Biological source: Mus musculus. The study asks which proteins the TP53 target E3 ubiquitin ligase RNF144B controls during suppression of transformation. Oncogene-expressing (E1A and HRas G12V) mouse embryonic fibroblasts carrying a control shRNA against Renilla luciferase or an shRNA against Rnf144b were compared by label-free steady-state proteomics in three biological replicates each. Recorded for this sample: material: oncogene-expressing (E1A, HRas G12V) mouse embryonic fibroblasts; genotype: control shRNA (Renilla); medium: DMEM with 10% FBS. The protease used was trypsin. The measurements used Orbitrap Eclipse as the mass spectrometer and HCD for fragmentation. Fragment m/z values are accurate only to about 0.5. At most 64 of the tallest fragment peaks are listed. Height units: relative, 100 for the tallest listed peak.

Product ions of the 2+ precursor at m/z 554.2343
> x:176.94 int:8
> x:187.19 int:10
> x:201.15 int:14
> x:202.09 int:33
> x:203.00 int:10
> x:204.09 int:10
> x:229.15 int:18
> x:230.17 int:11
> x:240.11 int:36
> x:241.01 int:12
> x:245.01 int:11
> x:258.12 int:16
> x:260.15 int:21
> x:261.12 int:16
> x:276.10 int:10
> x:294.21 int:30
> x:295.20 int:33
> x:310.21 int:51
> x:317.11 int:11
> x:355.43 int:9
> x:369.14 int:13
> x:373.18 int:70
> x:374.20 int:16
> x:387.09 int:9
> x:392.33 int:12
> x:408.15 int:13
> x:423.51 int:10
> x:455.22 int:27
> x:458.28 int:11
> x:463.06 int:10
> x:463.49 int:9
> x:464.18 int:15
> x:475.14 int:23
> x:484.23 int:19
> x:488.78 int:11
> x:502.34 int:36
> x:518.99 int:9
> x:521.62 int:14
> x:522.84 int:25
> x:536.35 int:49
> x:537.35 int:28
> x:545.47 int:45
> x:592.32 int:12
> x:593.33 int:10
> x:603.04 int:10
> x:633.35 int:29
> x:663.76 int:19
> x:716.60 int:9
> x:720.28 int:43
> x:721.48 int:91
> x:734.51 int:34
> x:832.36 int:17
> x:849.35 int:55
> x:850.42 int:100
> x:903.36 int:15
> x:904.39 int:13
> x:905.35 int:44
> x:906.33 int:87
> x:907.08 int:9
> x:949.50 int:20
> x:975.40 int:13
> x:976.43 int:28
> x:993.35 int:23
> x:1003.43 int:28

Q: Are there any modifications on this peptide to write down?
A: Nope.

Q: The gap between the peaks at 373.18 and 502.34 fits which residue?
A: The spacing of 129.16 matches glutamate (E), whose residue mass is 129.04.

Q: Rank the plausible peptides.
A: NSGDTMEPEK (99%)

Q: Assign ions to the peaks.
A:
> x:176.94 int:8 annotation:unknown
> x:187.19 int:10 annotation:unknown
> x:201.15 int:14 annotation:unknown
> x:202.09 int:33 annotation:b(2)
> x:203.00 int:10 annotation:unknown
> x:204.09 int:10 annotation:unknown
> x:229.15 int:18 annotation:unknown
> x:230.17 int:11 annotation:unknown
> x:240.11 int:36 annotation:unknown
> x:241.01 int:12 annotation:unknown
> x:245.01 int:11 annotation:unknown
> x:258.12 int:16 annotation:y(2)-H2O
> x:260.15 int:21 annotation:unknown
> x:261.12 int:16 annotation:unknown
> x:276.10 int:10 annotation:y(2)
> x:294.21 int:30 annotation:unknown
> x:295.20 int:33 annotation:unknown
> x:310.21 int:51 annotation:unknown
> x:317.11 int:11 annotation:y(5)++
> x:355.43 int:9 annotation:unknown
> x:369.14 int:13 annotation:unknown
> x:373.18 int:70 annotation:y(3)
> x:374.20 int:16 annotation:unknown
> x:387.09 int:9 annotation:unknown
> x:392.33 int:12 annotation:unknown
> x:408.15 int:13 annotation:unknown
> x:423.51 int:10 annotation:unknown
> x:455.22 int:27 annotation:unknown
> x:458.28 int:11 annotation:unknown
> x:463.06 int:10 annotation:unknown
> x:463.49 int:9 annotation:unknown
> x:464.18 int:15 annotation:unknown
> x:475.14 int:23 annotation:b(5)
> x:484.23 int:19 annotation:y(4)-H2O
> x:488.78 int:11 annotation:unknown
> x:502.34 int:36 annotation:y(4)
> x:518.99 int:9 annotation:unknown
> x:521.62 int:14 annotation:unknown
> x:522.84 int:25 annotation:unknown
> x:536.35 int:49 annotation:unknown
> x:537.35 int:28 annotation:unknown
> x:545.47 int:45 annotation:prec-H2O++
> x:592.32 int:12 annotation:unknown
> x:593.33 int:10 annotation:unknown
> x:603.04 int:10 annotation:unknown
> x:633.35 int:29 annotation:y(5)
> x:663.76 int:19 annotation:unknown
> x:716.60 int:9 annotation:unknown
> x:720.28 int:43 annotation:unknown
> x:721.48 int:91 annotation:unknown
> x:734.51 int:34 annotation:y(6)
> x:832.36 int:17 annotation:b(8) or y(7)-NH3
> x:849.35 int:55 annotation:y(7)
> x:850.42 int:100 annotation:unknown
> x:903.36 int:15 annotation:unknown
> x:904.39 int:13 annotation:unknown
> x:905.35 int:44 annotation:unknown
> x:906.33 int:87 annotation:y(8)
> x:907.08 int:9 annotation:unknown
> x:949.50 int:20 annotation:unknown
> x:975.40 int:13 annotation:y(9)-H2O
> x:976.43 int:28 annotation:unknown
> x:993.35 int:23 annotation:y(9)
> x:1003.43 int:28 annotation:unknown

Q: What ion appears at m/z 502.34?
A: At m/z 502.34: y(4), corresponding to the last 4 residues (EPEK), charge 1+.

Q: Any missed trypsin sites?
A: None.

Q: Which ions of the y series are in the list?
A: y2, y3, y4, y5, y6, y7, y8 and y9.

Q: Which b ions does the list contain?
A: b2 and b5.